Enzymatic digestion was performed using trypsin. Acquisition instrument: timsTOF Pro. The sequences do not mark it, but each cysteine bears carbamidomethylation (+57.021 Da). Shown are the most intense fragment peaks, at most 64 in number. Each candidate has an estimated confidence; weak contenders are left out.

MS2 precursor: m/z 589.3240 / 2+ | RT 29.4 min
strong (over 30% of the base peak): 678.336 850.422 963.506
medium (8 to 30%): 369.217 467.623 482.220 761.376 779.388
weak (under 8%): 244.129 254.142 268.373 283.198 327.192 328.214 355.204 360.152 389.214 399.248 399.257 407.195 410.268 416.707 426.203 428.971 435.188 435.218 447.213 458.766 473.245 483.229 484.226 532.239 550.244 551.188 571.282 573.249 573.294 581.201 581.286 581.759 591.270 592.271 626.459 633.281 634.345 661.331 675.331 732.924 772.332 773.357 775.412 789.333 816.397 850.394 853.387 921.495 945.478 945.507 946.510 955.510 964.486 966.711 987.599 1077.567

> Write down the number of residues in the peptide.
11 residues in total.

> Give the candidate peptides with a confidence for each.
TLIATPVGYDK (high, 99%)

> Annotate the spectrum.
- y2-H2O, 244.13
- b4, 399.26
- y3-H2O, 407.20
- y8-H2O++, 416.71
- y9-H2O++, 473.25
- y4, 482.22
- int PVGYD, 532.24
- y5, 581.29
- y6, 678.34
- y7-H2O, 761.38
- y7, 779.39
- y8, 850.42
- y9, 963.51

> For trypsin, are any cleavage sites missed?
No site was missed.

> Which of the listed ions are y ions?
y4, y5, y6, y7, y8 and y9.

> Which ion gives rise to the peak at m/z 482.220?
The signal at m/z 482.220 is annotated y4: the last 4 residues (GYDK), charge 1+.

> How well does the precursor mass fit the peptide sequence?
-4.7 ppm, based on a calculated m/z of 589.3268.